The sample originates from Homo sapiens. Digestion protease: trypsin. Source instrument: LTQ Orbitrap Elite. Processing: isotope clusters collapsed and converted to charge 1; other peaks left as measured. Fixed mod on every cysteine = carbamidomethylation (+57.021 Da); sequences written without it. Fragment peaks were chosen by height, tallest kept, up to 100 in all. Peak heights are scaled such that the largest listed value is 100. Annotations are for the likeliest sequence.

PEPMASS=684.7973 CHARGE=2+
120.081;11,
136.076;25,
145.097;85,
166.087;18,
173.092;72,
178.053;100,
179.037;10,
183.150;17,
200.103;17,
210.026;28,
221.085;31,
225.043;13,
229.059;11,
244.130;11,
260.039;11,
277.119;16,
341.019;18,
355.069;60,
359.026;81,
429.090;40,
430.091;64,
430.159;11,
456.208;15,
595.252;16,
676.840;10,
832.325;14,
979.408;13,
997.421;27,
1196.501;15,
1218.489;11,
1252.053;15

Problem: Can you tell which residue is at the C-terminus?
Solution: Phenylalanine (F).

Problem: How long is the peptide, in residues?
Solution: Peptide length = 11 residues.

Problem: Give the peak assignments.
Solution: immonium F (120.08) | immonium Y (136.08) | a2 (145.10) | y1 (166.09) | b2 (173.09) | b3 (244.13) | y2-H2O (277.12) | b8++ (456.21) | y4 (595.25) | y7-H2O (979.41) | y7 (997.42) | y9 (1196.50)

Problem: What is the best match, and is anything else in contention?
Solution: TAAQCLEHYEF, secure, 99%

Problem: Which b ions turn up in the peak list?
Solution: b2, b3 and b8.

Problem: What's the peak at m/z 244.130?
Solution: What appears at m/z 244.130 is b3, namely the first 3 residues (TAA), charge 1+.